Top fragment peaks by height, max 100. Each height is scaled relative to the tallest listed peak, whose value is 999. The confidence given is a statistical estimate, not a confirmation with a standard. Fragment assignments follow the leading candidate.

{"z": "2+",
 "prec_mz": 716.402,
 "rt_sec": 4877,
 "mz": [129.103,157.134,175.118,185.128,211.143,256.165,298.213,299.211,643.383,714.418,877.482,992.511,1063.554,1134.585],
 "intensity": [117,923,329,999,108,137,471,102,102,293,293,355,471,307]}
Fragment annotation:
  157.134 a2
  175.118 y1
  185.128 b2
  256.165 internal-LAA
  298.213 b3
  643.383 y5
  714.418 y6
  877.482 y7
  992.511 y8
  1063.554 y9
  1134.585 y10
Peptide call: ALLAADYAVQLQR
Estimated confidence: 0.99
PTMs: none
Formula: C64H106N18O19
Intensity explained: 93%
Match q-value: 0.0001
Neutral mass: 1430.789 Da
Order taken from the database: A1-L2, V9-Q12

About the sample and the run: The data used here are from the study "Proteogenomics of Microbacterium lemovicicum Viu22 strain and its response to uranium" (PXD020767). Sample: Microbacterium sp. LEw-1055. Sample conditions: strain: Viu22. Protease: trypsin. Acquisition was done on Q Exactive HF.